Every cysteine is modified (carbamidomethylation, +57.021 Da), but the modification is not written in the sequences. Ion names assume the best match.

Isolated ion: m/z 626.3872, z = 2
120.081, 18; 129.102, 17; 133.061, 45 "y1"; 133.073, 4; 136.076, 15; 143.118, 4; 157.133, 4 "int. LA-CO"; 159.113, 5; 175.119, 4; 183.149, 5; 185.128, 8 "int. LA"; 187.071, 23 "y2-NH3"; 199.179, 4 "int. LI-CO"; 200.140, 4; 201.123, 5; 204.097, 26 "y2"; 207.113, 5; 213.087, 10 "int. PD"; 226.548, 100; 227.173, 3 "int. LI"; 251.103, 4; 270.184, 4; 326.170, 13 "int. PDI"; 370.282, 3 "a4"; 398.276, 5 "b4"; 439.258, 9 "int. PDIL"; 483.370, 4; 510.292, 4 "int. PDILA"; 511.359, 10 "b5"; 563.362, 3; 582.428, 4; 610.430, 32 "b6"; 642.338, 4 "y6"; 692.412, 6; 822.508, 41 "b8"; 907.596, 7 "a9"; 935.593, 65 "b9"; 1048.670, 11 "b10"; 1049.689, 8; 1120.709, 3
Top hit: KGVLIVPDILAN (confidence 99%)
Modifications: none
Formula: C58H102N14O16
Error: +0.0 ppm
Share of listed intensity explained: 60%
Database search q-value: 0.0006
From protein: Glutamate dehydrogenase (Ferpe_1357, H9UD41)
Position in protein: 341-352
Organism: Fervidobacterium pennivorans
Measured neutral mass: 1250.760 Da
Order not shown by the fragments: K1-L4, P7-D8

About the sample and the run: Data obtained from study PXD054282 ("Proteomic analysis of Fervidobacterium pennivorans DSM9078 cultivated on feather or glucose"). Biological source: Fervidobacterium pennivorans DSM 9078. Recorded for this sample: strain: DSM 9078; genome: CP003260. Peptides were produced with trypsin as the protease. MS used: Orbitrap Exploris 480.